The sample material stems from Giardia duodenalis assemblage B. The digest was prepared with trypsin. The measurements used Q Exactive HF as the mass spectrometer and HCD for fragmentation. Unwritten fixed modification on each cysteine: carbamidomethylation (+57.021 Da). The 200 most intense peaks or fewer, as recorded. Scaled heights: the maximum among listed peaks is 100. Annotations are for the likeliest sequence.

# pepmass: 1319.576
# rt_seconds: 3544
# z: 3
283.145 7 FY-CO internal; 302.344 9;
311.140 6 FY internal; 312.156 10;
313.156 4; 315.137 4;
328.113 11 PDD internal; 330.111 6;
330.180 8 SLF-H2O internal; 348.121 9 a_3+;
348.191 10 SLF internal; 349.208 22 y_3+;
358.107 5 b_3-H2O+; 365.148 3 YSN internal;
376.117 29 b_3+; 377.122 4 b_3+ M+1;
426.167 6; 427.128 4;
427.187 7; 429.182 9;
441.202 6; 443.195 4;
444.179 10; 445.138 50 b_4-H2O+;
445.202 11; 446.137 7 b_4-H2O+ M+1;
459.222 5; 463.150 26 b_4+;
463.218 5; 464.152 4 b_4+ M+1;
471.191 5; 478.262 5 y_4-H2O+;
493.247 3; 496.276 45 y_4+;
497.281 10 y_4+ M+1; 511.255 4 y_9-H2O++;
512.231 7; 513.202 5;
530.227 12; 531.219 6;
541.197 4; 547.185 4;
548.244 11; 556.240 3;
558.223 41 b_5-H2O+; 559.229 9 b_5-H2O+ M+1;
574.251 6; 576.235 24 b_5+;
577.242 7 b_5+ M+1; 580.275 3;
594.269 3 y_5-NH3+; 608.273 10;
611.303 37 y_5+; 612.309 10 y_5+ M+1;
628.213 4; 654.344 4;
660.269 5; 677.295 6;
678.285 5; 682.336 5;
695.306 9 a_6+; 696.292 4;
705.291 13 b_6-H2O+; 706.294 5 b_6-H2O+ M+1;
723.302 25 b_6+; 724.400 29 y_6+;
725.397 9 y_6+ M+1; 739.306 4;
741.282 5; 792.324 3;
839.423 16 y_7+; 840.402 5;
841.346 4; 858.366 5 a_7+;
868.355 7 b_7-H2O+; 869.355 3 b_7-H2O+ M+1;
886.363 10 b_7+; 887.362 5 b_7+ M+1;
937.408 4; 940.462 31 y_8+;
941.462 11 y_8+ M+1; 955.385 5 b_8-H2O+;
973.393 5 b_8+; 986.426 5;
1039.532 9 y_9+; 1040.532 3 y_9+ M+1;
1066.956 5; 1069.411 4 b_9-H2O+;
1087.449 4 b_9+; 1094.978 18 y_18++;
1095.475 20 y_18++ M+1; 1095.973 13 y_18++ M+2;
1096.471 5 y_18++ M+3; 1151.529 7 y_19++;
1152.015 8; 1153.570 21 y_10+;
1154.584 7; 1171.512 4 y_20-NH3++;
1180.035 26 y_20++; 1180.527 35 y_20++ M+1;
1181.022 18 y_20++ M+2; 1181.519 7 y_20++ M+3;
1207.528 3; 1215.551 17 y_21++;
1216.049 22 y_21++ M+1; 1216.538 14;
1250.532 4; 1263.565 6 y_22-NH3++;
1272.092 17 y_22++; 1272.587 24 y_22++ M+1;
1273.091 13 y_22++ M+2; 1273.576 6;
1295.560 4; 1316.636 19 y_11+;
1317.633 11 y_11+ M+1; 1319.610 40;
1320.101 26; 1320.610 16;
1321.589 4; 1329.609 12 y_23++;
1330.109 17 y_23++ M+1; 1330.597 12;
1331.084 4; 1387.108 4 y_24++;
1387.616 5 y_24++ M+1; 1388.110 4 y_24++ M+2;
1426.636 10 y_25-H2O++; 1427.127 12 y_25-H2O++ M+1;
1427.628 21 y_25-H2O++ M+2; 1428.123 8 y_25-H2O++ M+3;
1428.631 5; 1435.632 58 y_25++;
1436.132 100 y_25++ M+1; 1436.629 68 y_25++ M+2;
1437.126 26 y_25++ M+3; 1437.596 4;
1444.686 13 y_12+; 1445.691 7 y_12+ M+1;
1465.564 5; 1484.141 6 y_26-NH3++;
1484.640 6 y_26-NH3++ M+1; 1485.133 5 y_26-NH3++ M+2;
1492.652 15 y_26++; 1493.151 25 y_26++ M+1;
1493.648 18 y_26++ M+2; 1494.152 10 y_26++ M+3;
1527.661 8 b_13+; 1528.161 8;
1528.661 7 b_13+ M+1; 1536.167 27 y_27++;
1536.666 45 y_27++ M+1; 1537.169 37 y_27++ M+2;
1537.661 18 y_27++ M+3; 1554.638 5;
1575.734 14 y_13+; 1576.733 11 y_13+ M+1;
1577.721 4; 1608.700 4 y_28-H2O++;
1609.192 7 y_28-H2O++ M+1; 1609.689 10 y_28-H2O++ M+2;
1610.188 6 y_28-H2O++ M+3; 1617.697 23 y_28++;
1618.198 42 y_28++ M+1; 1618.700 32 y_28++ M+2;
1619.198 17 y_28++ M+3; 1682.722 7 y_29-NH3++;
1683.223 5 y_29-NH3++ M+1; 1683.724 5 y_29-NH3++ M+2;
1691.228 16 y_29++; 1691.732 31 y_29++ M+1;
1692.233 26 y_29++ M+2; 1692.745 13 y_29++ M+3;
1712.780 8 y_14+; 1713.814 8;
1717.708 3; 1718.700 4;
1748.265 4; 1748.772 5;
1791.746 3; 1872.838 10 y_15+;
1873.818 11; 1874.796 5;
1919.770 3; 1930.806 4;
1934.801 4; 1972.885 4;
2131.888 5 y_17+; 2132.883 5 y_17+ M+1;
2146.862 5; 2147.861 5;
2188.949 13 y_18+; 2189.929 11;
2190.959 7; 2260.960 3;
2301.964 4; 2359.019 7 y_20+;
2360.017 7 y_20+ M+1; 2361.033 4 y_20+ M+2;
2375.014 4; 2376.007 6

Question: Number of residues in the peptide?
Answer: It has 34 residues.

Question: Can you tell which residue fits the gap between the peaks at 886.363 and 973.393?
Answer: The spacing comes out at 87.030. That corresponds to serine (S), residue mass 87.032.

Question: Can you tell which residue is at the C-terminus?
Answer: Residue: lysine (K).

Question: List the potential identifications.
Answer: DMESLFYSNPDDLAGLGCVCHMQYNVTDIDFTTK
ID confidence: near certain, 99%